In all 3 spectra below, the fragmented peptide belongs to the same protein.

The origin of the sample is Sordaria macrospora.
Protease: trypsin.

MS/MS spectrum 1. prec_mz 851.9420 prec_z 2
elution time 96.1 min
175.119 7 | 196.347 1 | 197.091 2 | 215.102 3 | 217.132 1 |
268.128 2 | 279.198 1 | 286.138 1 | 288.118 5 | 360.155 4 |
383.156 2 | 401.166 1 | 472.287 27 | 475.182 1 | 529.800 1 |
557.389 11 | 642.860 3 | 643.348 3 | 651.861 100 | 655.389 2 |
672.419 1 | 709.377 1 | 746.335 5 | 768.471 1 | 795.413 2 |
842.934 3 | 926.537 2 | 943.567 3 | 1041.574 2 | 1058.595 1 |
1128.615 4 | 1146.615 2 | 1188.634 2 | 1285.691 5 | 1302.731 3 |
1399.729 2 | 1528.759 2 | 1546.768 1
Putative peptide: [+42.0106]-ATADPFDSALDLLRR, probability 0.99
Fragment annotation: {"175.119": "y_1", "557.389": "y_4", "672.419": "y_5", "943.567": "y_8", "472.287": "y_8²⁺", "1058.595": "y_9", "529.800": "y_9²⁺", "651.861": "y_11²⁺", "709.377": "y_12²⁺", "795.413": "y_14²⁺", "215.102": "b_2", "286.138": "b_3", "401.166": "b_4", "1528.759": "b_14", "655.389": "y_5-NH3", "768.471": "y_6-NH3", "926.537": "y_8-NH3", "1041.574": "y_9-NH3", "1188.634": "y_10-NH3", "1285.691": "y_11-NH3", "642.860": "y_11-H2O²⁺", "643.348": "y_11-NH3²⁺", "1399.729": "y_12-H2O", "197.091": "b_2-H2O", "268.128": "b_3-H2O", "383.156": "b_4-H2O", "842.934": "precursor-H2O²⁺", "288.118": "int TAD", "360.155": "int DPF", "475.182": "int DPFD"}

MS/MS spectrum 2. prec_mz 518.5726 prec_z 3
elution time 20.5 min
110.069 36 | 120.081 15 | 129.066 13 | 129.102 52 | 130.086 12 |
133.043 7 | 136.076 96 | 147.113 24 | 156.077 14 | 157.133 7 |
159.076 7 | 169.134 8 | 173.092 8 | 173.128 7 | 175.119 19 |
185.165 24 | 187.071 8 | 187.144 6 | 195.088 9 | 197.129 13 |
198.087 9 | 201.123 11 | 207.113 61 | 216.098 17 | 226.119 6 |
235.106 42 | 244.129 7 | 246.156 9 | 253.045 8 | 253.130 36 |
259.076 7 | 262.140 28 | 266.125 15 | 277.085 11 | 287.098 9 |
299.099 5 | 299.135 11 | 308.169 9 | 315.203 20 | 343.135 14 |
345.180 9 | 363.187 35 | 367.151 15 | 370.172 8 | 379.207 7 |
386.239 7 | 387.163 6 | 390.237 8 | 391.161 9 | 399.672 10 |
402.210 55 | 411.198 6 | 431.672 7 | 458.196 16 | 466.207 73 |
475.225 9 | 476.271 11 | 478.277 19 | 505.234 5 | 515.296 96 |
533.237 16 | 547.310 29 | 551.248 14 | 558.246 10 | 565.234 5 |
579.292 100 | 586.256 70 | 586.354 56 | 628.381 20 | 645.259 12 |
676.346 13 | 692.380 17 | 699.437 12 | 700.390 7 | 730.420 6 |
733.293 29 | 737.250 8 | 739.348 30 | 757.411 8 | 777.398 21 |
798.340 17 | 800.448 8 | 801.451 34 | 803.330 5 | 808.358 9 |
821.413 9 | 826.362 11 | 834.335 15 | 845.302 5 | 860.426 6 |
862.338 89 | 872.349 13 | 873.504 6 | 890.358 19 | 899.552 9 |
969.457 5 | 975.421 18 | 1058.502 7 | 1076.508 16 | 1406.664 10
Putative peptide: DRDAQM[+15.9949]EIIGSM[+15.9949]R, probability 0.99
Fragment annotation: {"175.119": "y_1", "466.207": "y_4", "579.292": "y_5", "692.380": "y_6", "821.413": "y_7", "387.163": "b_3", "458.196": "b_4", "586.256": "b_5", "733.293": "b_6", "367.151": "b_6²⁺", "862.338": "b_7", "431.672": "b_7²⁺", "975.421": "b_8", "515.296": "y_5-CH4SO", "628.381": "y_6-CH4SO", "402.210": "y_7-H2O²⁺", "798.340": "b_7-CH4SO", "845.302": "b_7-NH3"}

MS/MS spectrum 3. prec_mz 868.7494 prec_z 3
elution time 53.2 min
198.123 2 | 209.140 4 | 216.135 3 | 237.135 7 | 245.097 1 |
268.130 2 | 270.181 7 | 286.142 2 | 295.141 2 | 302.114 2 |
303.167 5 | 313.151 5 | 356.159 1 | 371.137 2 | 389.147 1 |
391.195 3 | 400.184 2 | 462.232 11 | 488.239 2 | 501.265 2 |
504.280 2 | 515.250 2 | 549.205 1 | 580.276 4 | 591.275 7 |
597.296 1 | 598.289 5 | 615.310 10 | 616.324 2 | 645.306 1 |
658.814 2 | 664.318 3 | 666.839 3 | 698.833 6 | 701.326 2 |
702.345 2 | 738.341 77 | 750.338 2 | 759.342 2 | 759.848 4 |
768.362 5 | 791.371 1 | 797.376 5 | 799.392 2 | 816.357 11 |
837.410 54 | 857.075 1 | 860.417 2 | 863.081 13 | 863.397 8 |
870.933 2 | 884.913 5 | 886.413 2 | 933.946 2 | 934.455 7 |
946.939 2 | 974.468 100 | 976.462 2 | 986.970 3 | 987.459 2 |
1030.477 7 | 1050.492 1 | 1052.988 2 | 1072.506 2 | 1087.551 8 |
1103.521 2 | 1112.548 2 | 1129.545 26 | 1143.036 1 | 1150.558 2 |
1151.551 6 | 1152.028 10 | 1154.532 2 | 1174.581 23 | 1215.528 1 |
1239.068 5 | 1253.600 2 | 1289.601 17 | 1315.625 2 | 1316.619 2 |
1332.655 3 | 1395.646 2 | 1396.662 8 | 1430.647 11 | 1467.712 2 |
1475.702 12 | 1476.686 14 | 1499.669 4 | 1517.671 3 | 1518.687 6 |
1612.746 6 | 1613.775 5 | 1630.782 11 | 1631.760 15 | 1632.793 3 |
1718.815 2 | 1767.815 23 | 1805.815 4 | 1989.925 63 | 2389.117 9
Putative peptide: KSSPTNPSSSGVWDSIHVFEASER, probability 0.99
Fragment annotation: {"391.195": "y_3", "462.232": "y_4", "591.275": "y_5", "738.341": "y_6", "837.410": "y_7", "974.468": "y_8", "1087.551": "y_9", "1174.581": "y_10", "1289.601": "y_11", "645.306": "y_11²⁺", "1475.702": "y_12", "1631.760": "y_14", "1718.815": "y_15", "1805.815": "y_16", "946.939": "y_17²⁺", "1989.925": "y_18", "1151.551": "y_21²⁺", "2389.117": "y_22", "216.135": "b_2", "303.167": "b_3", "501.265": "b_5", "615.310": "b_6", "799.392": "b_8", "886.413": "b_9", "1030.477": "b_11", "1129.545": "b_12", "1315.625": "b_13", "1430.647": "b_14", "1517.671": "b_15", "759.342": "b_15²⁺", "1630.782": "b_16", "1767.815": "b_17", "933.946": "b_18²⁺", "986.970": "y_18-NH3²⁺", "1143.036": "y_21-NH3²⁺", "198.123": "b_2-H2O", "286.142": "b_3-NH3", "597.296": "b_6-H2O", "598.289": "b_6-NH3", "1499.669": "b_15-H2O", "750.338": "b_15-H2O²⁺", "1612.746": "b_16-H2O", "1613.775": "b_16-NH3", "863.081": "precursor-NH3³⁺", "209.140": "int HV-CO", "237.135": "int HV", "295.141": "int PTN-H2O", "302.114": "int WD", "313.151": "int PTN", "371.137": "int WDS-H2O", "389.147": "int WDS", "400.184": "int SPTN", "1316.619": "b_13+i"}

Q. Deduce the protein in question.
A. F-actin-capping protein subunit beta (SMACR_05175, A0A8S8ZTX3).

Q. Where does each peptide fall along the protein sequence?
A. ATADPFDSALDLLRR (2-16), KSSPTNPSSSGVWDSIHVFEASER (157-180), DRDAQMEIIGSMR (274-286).

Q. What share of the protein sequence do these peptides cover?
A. Coverage by residue: 52 of 288 (18%).